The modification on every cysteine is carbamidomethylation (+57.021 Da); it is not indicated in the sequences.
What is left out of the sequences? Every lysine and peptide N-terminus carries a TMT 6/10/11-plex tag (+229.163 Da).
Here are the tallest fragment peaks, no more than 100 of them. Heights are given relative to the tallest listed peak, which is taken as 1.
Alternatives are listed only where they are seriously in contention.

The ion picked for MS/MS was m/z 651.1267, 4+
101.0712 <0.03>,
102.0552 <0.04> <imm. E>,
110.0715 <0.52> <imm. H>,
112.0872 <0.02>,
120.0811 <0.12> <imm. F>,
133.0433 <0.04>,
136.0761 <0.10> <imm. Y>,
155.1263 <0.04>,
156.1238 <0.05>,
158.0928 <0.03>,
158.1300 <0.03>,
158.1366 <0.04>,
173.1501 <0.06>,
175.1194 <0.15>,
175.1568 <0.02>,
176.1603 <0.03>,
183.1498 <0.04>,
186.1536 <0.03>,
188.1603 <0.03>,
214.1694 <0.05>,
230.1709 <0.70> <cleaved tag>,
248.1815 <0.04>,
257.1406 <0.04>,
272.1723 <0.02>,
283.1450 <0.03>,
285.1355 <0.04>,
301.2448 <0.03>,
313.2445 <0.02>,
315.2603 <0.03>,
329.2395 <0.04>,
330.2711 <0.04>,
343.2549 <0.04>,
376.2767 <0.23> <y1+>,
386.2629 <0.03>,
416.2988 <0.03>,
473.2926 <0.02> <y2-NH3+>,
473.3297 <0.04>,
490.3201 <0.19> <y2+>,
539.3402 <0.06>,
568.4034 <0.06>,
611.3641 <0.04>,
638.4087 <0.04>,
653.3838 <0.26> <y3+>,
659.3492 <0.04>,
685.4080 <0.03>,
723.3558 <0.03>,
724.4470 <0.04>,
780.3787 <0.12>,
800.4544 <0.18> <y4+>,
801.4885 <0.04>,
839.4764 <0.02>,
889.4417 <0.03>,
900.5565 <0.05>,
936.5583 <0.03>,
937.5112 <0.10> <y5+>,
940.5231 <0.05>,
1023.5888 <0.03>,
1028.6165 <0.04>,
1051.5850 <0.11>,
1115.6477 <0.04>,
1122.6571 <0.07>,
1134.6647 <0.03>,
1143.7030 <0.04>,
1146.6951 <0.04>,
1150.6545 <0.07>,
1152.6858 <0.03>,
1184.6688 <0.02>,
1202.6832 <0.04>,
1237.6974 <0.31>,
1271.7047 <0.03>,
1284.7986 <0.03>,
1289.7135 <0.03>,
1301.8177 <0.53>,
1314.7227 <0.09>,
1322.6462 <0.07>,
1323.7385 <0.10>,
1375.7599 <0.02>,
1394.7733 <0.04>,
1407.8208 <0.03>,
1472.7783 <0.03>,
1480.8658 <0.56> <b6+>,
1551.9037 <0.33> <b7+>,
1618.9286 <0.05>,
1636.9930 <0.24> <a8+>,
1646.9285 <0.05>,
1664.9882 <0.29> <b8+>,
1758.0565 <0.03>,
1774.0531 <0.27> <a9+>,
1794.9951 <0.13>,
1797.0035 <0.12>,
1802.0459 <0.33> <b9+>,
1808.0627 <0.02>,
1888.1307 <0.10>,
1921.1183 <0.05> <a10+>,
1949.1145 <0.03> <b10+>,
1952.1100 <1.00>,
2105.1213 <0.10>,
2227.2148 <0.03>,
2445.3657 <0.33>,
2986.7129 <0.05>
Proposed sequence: EEKYKDAIHFYNK (high)
Theoretical neutral mass: 2600.4774 Da
Error: +0.1 ppm
Bond coverage: 7 of 12
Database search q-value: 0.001
Order not shown by the fragments: E1-D6

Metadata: Organism(s): Homo sapiens. Recorded for this sample: strain: iPSC line with NKX2-1 GFP and SFTPC tdTomato reporters; material: iPSC-derived alveolar epithelial type 2 cells; genotype: doxycycline-inducible KRAS G12D in AAVS1; extract: whole proteome; tmt mix: doxycycline vs vehicle. Protease: trypsin. Acquisition instrument: Q Exactive HF-X. Fragment m/z values are singly charged equivalents where a charge could be assigned, and as recorded otherwise.